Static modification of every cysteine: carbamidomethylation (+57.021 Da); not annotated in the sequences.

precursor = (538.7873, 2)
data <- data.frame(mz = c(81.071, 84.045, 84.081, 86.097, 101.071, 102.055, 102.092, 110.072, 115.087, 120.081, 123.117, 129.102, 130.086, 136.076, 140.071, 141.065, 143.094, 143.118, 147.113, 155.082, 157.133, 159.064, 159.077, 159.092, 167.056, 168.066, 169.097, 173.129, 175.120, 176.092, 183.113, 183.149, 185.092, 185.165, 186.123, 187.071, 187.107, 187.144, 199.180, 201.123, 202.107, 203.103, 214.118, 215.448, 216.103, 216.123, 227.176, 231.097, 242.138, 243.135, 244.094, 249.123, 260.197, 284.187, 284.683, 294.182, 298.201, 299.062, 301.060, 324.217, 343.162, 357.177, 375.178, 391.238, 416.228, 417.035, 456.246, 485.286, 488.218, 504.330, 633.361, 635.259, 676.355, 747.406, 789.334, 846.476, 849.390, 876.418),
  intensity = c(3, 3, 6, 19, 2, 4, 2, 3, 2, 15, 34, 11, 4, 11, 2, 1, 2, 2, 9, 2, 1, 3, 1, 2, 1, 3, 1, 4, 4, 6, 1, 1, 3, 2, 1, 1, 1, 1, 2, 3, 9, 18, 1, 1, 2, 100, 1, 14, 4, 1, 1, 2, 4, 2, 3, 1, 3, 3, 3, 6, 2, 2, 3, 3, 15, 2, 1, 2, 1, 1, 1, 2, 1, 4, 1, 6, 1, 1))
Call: TEVNELMLK, very high, 99%
Modified residues: none
Explained intensity: 27%
Backbone bonds with an ion: 6 of 8
Source protein: Plastid lipid-associated protein/fibrillin conserved domain-containing protein (Esi_0078_0066, D8LT52)
Stretches of unproven order: T1-E2, E5-L6
Peak annotations:
mz,ion
84.045,E-H2O immonium
84.081,K-NH3 immonium
86.097,L/I immonium
102.055,E immonium
129.102,y1-H2O
130.086,y1-NH3
147.113,y1
203.103,a2
231.097,b2
260.197,y2
343.162,int EVN
357.177,int NEL
391.238,y3
456.246,int VNEL
488.218,int NELM
633.361,y5
747.406,y6
846.476,y7

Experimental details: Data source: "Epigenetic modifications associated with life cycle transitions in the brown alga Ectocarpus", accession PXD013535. Derived from Ectocarpus siliculosus. The sample: strain: Ec32; material: histones from isolated nuclei; extract: acid-extracted histones, SDS-PAGE gel band, protease digest. Proteins were cut into peptides with trypsin. Acquisition details: instrument Q Exactive HF-X, fragmentation HCD.